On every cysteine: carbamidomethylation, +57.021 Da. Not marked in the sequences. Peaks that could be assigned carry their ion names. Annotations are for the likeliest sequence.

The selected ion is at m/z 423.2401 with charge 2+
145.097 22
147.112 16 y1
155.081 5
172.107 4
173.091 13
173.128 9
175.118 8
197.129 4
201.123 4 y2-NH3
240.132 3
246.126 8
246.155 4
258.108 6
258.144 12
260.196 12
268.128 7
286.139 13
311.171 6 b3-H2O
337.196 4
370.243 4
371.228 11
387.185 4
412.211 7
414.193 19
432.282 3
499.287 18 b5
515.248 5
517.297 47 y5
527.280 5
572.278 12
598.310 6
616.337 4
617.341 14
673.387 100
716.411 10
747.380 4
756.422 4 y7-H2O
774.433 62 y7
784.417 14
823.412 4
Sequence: AKEVAEAK, probability 60%; alternatively EKIQEAK, probability 30%

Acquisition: Material from Homo sapiens was analysed. The peptides result from digestion with trypsin. Tandem mass spectra were obtained on Q Exactive.